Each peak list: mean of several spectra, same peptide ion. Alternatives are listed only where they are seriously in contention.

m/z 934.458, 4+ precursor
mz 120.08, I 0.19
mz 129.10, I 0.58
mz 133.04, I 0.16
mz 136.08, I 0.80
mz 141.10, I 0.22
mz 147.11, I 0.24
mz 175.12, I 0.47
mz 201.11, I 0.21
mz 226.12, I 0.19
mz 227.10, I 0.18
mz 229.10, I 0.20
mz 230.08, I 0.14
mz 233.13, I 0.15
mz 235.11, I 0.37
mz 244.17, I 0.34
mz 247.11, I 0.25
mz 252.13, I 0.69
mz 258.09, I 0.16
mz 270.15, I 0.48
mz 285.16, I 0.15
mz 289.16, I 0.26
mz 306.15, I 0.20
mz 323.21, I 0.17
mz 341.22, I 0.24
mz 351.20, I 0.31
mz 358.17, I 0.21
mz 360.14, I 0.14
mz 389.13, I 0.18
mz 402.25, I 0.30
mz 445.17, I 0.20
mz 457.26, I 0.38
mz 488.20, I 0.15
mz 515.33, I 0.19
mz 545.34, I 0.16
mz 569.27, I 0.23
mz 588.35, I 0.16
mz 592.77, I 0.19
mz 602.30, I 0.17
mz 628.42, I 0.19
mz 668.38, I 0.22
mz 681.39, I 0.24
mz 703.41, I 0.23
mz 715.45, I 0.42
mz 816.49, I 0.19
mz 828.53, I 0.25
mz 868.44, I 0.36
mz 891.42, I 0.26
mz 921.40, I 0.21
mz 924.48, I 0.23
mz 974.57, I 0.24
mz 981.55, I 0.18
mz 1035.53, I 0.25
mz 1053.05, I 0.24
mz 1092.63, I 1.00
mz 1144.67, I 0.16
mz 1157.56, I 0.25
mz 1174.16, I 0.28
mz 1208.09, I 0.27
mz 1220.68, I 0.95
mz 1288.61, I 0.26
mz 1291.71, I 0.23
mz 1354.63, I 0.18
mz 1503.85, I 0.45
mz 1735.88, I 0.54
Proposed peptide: YAAPMMQQPAQSNAAAPATVPSMEAPAAAEISGHIVR
Assignment confidence: 0.90
Other contenders: none found
Calculated monoisotopic mass: 3733.8015 Da | Matched intensity: 35% | Species: Escherichia coli | Stretches of unproven order: Y1-A2, P4-Q8, P9-V20, P21-E24, P26-A28, A29-I31, S32-V36
Assignments:
| m/z | ion |
|---|---|
| 175.12 | y1 |
| 668.38 | y6 |
| 981.55 | y9 |
| 1220.68 | y12 |
| 1291.71 | y13 |
| 1735.88 | y17 |
| 868.44 | y17++ |
| 235.11 | b2 |
| 306.15 | b3 |
| 921.40 | b8 |
| 252.13 | PAT-H2O internal |
| 270.15 | PAT internal |
| 360.14 | PMM internal |
| 445.17 | PSME internal |
| 488.20 | PMMQ internal |
| 569.27 | PAQSNA internal |
| 136.08 | imm(Y) |

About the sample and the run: Derived from Escherichia coli. Fragment ions were generated by HCD.